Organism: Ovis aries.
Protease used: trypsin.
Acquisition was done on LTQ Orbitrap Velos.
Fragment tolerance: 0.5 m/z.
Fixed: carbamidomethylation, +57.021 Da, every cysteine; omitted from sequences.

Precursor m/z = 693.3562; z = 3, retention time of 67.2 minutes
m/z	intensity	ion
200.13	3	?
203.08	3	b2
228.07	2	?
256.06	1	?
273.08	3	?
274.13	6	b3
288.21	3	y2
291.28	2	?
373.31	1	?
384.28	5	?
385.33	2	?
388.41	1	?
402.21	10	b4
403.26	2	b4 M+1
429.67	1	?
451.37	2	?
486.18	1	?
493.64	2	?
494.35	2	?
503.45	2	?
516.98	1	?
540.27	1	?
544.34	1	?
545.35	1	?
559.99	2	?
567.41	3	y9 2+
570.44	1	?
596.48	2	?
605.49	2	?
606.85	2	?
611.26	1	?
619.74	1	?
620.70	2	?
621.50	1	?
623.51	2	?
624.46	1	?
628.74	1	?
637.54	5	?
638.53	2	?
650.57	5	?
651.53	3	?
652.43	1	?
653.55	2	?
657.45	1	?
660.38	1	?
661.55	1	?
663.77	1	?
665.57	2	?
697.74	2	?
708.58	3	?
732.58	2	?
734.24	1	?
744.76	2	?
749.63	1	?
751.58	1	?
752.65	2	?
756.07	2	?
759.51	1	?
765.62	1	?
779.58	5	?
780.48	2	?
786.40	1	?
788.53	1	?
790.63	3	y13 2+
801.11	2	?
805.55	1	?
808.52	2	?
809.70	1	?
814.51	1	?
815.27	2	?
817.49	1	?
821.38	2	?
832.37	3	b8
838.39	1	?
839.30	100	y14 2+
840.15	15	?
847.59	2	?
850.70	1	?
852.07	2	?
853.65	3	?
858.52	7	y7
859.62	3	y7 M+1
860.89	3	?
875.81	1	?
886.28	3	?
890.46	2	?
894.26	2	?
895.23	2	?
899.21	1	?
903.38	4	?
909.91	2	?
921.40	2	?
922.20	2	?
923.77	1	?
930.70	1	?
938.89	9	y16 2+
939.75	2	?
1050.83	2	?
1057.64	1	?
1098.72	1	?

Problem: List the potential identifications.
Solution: SDAQPSVFLFKPSEEQLR
Match confidence: 0.99

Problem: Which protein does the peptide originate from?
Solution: Ig-like domain-containing protein (JEQ12_013893, A0A836A6X3), residues 8 to 25.

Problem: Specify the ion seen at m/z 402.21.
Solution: m/z 402.21 is b4: the first 4 residues (SDAQ), charge 1+.

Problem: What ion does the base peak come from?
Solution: The ion y14 2+ gives the peak at m/z 839.30; it corresponds to the last 14 residues (PSVFLFKPSEEQLR), charge 2+.

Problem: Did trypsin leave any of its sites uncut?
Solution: No site was missed.